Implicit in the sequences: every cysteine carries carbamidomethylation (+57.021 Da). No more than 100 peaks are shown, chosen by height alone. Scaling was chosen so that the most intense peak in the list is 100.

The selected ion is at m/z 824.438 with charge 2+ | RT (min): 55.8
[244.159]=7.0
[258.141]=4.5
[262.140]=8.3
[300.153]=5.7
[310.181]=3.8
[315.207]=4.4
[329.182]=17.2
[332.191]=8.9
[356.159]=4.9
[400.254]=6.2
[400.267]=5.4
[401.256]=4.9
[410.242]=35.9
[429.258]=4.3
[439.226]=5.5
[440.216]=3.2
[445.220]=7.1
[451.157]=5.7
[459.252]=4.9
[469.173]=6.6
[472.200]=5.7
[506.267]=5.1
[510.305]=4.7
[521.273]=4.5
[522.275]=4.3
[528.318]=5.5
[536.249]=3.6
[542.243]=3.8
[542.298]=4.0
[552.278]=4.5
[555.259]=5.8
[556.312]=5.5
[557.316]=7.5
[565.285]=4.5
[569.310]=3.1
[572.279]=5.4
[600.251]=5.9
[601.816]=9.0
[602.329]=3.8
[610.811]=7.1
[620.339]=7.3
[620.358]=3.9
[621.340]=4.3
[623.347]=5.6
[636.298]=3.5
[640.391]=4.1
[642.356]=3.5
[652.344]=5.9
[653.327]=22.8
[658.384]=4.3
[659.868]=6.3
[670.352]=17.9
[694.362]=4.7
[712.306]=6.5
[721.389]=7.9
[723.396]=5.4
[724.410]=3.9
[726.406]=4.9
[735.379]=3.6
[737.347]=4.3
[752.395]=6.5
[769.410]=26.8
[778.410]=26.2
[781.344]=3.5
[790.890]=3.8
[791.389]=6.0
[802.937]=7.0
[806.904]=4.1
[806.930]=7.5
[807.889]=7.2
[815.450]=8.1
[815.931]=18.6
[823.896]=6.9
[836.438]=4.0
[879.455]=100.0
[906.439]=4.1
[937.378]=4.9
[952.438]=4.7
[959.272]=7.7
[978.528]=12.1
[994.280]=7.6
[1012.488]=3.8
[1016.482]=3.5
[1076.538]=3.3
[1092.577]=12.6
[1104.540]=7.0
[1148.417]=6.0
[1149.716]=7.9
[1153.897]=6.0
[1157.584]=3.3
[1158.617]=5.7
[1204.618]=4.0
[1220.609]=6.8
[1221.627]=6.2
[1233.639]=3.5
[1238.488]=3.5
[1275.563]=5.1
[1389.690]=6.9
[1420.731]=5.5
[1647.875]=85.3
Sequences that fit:
- AGVTVQNVTGTFGTAPK (confident, 99%)
Modified residues: none; Calculated monoisotopic mass: 1646.8628 Da; Share of listed intensity explained: 54%; Cleavages seen: 10 of 16; Neutral mass: 1646.861 Da; Peptide ends: one end was not made by the enzyme; Order taken from the database: A1-V3, F12-T14, A15-K17
Matched peaks: 315.207 is y3+, 620.339 is y6+, 721.389 is y7+, 778.410 is y8+, 879.455 is y9+, 978.528 is y10+, 1092.577 is y11+, 1220.609 is y12+, 610.811 is y12++, 1420.731 is y14+, 329.182 is b4+, 556.312 is b6+, 670.352 is b7+, 769.410 is b8+, 602.329 is y6-H2O+, 601.816 is y12-H2O++, 410.242 is b5-H2O+, 652.344 is b7-H2O+, 653.327 is b7-NH3+, 752.395 is b8-NH3+, 1157.584 is b12-H2O+, 528.318 is a6+, 642.356 is a7+, 815.931 is prec-NH3++, 1647.875 is prec+, 621.340 is y6+ 13C

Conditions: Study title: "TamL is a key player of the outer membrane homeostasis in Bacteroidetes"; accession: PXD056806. In terms of species, the sample is from Flavobacterium johnsoniae. Sample conditions: medium: CYE medium. The protease used was trypsin. Analysis was carried out on timsTOF Pro.